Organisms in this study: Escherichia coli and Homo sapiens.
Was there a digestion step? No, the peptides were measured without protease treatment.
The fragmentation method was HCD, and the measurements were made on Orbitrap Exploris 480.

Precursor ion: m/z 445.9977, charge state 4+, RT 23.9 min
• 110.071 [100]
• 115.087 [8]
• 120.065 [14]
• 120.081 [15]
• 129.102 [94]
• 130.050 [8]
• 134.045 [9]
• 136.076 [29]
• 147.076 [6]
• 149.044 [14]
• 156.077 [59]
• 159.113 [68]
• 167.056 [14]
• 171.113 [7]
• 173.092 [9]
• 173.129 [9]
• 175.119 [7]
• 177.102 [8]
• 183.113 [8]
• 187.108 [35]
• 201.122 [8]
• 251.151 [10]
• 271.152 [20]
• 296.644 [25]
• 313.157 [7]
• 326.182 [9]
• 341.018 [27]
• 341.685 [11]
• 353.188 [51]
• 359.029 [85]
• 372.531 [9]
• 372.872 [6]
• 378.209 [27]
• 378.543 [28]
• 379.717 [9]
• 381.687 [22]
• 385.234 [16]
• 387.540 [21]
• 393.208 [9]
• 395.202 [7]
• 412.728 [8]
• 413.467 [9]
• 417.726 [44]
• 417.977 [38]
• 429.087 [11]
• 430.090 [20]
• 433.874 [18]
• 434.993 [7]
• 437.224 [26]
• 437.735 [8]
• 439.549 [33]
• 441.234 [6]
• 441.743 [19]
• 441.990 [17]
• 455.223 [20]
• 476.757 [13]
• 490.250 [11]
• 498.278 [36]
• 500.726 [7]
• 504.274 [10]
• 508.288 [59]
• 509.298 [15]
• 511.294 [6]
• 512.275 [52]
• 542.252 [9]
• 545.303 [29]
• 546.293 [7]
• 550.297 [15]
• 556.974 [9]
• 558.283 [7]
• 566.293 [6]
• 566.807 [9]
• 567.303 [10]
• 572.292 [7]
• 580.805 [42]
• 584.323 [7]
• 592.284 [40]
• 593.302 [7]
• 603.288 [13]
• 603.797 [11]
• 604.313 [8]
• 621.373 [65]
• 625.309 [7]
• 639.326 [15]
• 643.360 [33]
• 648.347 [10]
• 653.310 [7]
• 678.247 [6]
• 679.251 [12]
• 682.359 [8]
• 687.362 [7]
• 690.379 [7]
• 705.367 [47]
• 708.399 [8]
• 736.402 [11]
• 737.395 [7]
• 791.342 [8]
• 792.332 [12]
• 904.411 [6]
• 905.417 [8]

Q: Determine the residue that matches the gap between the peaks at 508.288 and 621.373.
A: Difference 113.085, in line with leucine or isoleucine (L/I) (residue mass 113.084).

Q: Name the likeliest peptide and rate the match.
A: {"RNPQTARQAHLYRGI": 0.99}

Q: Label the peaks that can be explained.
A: immonium H at 110.071 | y5 at 621.373 | y4 at 508.288 | b9²⁺ at 512.275 | b10²⁺ at 580.805 | y11²⁺ at 643.360 | immonium Y at 136.076 | b10³⁺ at 387.540 | b2 at 271.152 | p-NH3⁴⁺ at 441.743 | p-NH3⁴⁺+i at 441.990 | b8²⁺ at 476.757 | y13³⁺ at 504.274 | y6²⁺ at 379.717 | int. PQTARQ at 682.359 | b7²⁺ at 412.728 | b10-NH3²⁺ at 572.292 | y2-H2O at 171.113 | y10-NH3²⁺ at 584.323